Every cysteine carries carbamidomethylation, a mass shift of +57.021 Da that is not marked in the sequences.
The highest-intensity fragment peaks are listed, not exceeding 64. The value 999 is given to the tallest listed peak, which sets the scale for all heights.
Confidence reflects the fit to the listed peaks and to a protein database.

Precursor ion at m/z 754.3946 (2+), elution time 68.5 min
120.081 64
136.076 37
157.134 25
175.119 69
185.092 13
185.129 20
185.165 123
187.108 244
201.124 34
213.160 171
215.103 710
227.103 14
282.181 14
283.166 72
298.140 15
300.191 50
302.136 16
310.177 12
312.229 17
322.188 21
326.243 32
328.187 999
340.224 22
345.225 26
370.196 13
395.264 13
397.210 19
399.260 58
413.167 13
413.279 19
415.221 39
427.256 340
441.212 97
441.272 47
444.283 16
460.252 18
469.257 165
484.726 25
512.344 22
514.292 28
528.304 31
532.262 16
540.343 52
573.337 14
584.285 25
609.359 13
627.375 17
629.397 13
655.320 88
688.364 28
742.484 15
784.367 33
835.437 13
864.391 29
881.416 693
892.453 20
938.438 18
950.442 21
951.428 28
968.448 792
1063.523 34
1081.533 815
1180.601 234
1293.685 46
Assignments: 175.119: y(1) | 322.188: y(2) | 469.257: y(3) | 584.285: y(4) | 655.320: y(5) | 784.367: y(6) | 881.416: y(7) | 441.212: y(7) 2+ | 968.448: y(8) | 484.726: y(8) 2+ | 1081.533: y(9) | 1180.601: y(10) | 1293.685: y(11) | 215.103: b(2) | 328.187: b(3) | 427.256: b(4) | 540.343: b(5) | 627.375: b(6) | 864.391: y(7)-NH3 | 950.442: y(8)-H2O | 951.428: y(8)-NH3 | 1063.523: y(9)-H2O | 532.262: y(9)-H2O 2+ | 688.364: y(12)-NH3 2+ | 310.177: b(3)-H2O | 609.359: b(6)-H2O | 187.108: a(2) | 300.191: a(3) | 399.260: a(4) | 512.344: a(5) | 185.092: SP internal | 185.165: VL-CO internal | 201.124: LS internal | 213.160: VL internal | 227.103: PE internal | 298.140: PEA internal | 312.229: VLV internal | 326.243: LVL internal | 413.167: PEAD internal | 413.279: LVLS internal | 120.081: Imm-F
ID: DVLVLSPEADFFR
Chance of being right: 99%
Calculated mass: 1506.7718 Da
Mass error: +1.9 ppm
Share of listed intensity explained: 92%
Backbone bonds with an ion: 11 of 12
Protein match: Protein HflC (hflC, A0A6L9JP40)
Protein positions: 312-324
Species: Photorhabdus laumondii
Neutral mass: 1506.775 Da

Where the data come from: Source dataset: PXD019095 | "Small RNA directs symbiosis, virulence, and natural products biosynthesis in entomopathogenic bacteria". Organism of origin: Photorhabdus laumondii. The study examines how the Hfq-dependent small RNA ArcZ controls specialized metabolite production in entomopathogenic bacteria by base-pairing with the mRNA of the repressor HexA. Label-free proteomics of bacterial cell pellets was used alongside transcriptomics to describe the regulon. The peptides result from digestion with trypsin. Analysis was carried out on Q Exactive.